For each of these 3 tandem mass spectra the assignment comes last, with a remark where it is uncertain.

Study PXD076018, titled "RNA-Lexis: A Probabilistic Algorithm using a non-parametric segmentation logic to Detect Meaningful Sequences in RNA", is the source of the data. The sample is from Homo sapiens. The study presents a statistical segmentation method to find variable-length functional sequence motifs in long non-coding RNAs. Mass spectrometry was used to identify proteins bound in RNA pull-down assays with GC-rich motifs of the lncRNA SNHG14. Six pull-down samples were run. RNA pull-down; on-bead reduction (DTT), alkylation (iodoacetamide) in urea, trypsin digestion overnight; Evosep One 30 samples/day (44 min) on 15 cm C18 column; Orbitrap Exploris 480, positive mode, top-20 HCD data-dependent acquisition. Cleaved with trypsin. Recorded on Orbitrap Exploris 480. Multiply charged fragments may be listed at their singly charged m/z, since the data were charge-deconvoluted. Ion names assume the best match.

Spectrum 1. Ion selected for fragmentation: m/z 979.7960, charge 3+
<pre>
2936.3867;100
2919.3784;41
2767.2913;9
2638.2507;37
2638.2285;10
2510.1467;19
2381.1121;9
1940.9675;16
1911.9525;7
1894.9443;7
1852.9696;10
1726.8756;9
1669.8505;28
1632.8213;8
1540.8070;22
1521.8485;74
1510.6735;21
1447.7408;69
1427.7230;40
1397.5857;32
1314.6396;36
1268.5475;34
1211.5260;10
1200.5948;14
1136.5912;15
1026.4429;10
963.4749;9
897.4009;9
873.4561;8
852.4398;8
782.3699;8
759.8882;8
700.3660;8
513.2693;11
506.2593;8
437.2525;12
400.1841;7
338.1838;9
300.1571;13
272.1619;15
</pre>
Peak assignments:
- y6, 506.2593
- y8, 782.3699
- y9, 897.4009
- y10, 1026.4429
- y12, 1211.5260
- y13, 1268.5475
- y14, 1397.5857
- y15, 1510.6735
- y22, 2381.1121
- y23, 2510.1467
- y24, 2638.2285
- y25, 2767.2913
- b2, 300.1571
- b9, 1200.5948
- b10, 1314.6396
- b11, 1427.7230
- b12, 1540.8070
- b13, 1669.8505
- b14, 1726.8756
- b16, 1911.9525
- b16-NH3, 1894.9443
- a2, 272.1619
Best hit: [+57.0215]-LEKEIETYHNLLEGGQEDFESSGAGK (80%) / LE[+57.0215]KEIETYHNLLEGGQEDFESSGAGK (5%)

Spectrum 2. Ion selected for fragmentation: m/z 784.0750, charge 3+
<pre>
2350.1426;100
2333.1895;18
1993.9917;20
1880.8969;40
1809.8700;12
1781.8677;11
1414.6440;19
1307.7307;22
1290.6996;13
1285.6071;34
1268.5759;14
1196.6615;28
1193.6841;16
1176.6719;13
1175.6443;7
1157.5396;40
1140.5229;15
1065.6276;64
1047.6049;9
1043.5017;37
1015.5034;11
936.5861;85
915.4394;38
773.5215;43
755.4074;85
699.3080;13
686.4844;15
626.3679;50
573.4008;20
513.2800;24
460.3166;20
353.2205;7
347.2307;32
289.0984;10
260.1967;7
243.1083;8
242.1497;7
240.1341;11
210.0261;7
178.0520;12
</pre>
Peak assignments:
- y2, 260.1967
- y3, 347.2307
- y4, 460.3166
- y5, 573.4008
- y6, 686.4844
- y7, 773.5215
- y8, 936.5861
- y9, 1065.6276
- y10, 1193.6841
- y11, 1307.7307
- b4, 513.2800
- b5, 626.3679
- b6, 755.4074
- b7, 915.4394
- b8, 1043.5017
- b9, 1157.5396
- b10, 1285.6071
- b11, 1414.6440
- y9-H2O, 1047.6049
- y10-NH3, 1176.6719
- y11-NH3, 1290.6996
- b9-NH3, 1140.5229
- b10-NH3, 1268.5759
- b11-NH3^2+, 699.3080
- a8, 1015.5034
- internal-QN, 243.1083
- internal-C[+57.0215]Q, 289.0984
Best hit: VRQEIEC[+57.0215]QNQEYSLLLSIK (99%)

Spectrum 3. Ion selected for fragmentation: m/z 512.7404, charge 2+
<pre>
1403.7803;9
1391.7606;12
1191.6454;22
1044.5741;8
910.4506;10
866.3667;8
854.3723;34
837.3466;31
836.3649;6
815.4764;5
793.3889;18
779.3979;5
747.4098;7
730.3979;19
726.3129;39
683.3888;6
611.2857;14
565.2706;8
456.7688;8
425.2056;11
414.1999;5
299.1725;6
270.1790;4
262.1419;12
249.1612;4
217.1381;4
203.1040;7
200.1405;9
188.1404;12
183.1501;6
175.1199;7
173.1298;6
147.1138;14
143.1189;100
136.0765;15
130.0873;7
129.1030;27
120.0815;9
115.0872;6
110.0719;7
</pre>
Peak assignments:
- y1, 147.1138
- y2, 262.1419
- y3, 425.2056
- y4, 611.2857
- y5, 726.3129
- y6, 854.3723
- b2, 299.1725
- b3, 414.1999
- y1-H2O, 129.1030
- y1-NH3, 130.0873
- y6-H2O, 836.3649
- y6-NH3, 837.3466
- a1, 143.1189
- immonium Y, 136.0765
Best hit: [+57.0215]-IQDWYDK (85%)